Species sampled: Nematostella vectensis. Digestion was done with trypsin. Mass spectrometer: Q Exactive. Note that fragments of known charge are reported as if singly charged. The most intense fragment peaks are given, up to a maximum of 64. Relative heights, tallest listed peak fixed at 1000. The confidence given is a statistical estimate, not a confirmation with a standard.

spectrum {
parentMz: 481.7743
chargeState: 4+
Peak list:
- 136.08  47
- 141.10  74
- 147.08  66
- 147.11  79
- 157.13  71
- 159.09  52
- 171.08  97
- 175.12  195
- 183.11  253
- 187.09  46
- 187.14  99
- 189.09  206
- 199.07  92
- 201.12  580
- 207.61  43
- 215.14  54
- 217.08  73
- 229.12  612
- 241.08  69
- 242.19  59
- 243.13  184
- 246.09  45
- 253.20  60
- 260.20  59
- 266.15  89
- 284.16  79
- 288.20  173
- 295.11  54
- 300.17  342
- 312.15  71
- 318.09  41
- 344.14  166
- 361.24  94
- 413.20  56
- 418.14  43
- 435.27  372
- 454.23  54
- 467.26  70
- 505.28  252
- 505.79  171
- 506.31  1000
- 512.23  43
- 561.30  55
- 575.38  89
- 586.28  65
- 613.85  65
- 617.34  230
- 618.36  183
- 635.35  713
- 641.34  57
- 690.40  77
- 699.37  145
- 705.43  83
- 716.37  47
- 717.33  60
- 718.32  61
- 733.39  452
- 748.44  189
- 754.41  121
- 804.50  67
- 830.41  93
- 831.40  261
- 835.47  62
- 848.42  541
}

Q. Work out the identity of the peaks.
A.
y1	147.11
y2	260.20
y3	361.24
y5	575.38
y6	690.40
b2	229.12
b5 2+	300.17
b10 2+	561.30
y2-H2O	242.19
a2	201.12

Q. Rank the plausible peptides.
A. LDIKEHSGLQLDTLTLK [99%]

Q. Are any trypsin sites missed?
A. Count: 1. Location: after K4.

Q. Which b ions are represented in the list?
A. b2, b5 and b10.